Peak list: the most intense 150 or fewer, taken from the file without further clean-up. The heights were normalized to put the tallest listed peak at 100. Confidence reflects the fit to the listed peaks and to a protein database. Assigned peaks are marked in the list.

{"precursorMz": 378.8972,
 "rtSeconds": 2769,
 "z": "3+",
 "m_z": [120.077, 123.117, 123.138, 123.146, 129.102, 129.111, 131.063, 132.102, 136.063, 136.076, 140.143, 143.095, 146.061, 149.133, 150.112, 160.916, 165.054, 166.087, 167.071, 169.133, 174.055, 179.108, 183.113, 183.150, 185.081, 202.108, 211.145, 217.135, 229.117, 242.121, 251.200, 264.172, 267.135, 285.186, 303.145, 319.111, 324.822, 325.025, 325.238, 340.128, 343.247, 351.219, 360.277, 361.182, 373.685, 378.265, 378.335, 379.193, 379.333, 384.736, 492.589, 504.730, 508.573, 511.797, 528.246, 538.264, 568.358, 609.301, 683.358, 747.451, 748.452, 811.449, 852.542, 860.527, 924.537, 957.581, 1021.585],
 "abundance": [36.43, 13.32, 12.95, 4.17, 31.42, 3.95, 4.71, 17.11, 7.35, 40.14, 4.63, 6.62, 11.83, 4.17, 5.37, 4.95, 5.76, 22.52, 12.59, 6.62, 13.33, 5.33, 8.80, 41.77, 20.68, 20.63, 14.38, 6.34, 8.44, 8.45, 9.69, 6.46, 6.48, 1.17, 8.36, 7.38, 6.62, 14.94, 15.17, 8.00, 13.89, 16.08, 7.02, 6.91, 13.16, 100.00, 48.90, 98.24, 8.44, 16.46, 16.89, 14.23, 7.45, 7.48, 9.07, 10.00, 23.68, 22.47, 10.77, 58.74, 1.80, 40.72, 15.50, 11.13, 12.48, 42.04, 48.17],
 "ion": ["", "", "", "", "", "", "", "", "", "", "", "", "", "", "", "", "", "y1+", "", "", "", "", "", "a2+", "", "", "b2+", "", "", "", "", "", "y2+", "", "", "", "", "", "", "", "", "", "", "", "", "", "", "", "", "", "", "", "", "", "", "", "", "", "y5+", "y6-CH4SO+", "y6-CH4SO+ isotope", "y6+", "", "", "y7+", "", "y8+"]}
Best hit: LPIKM[+15.9949]RITF [99%]
Formula: C53H91N13O12S; Theoretical neutral mass: 1133.6631 Da; Intensity explained: 22%; Order taken from the database: M5-I7

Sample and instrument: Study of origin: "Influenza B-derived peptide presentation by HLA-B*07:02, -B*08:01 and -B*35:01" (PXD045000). Sample: Homo sapiens. No digest: the peptides were measured without adding a protease. The mass spectrometer was Q Exactive.